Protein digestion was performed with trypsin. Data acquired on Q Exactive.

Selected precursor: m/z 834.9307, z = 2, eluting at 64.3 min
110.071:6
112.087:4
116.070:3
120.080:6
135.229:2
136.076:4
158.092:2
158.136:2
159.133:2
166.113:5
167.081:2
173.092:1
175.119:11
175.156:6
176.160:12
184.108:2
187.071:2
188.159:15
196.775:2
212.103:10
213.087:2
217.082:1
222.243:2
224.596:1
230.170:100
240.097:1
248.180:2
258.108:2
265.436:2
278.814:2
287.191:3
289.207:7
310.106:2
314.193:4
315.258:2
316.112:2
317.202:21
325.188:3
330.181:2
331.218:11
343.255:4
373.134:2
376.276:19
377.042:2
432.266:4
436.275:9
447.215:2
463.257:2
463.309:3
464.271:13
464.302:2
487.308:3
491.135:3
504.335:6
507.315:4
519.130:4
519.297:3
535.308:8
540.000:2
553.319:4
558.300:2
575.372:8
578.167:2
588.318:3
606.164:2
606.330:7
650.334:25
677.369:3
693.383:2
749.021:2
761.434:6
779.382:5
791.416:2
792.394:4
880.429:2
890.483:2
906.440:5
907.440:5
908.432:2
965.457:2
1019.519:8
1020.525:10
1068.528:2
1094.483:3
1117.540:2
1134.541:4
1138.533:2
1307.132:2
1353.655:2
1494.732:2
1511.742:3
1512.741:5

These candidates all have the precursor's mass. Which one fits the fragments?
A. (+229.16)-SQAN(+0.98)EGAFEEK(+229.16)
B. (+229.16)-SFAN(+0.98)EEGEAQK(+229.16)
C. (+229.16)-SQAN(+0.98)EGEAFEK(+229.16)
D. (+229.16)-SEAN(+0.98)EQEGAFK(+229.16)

B - (+229.16)-SFAN(+0.98)EEGEAQK(+229.16).

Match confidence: 99%
Fragment matches: [(120.08, "immonium F"), (230.17, "cleaved tag"), (240.10, "internal-GEA-H2O"), (258.11, "internal-GEA"), (289.21, "a1"), (316.11, "internal-AN(+0.98)E"), (317.20, "b1"), (376.28, "y1"), (436.28, "a2"), (464.27, "b2"), (487.31, "y2-NH3"), (504.34, "y2"), (507.32, "a3"), (535.31, "b3"), (575.37, "y3"), (650.33, "b4"), (761.43, "y5"), (779.38, "b5"), (890.48, "y6"), (1019.52, "y7"), (1020.53, "y7 iso1"), (1094.48, "b8"), (1134.54, "y8")]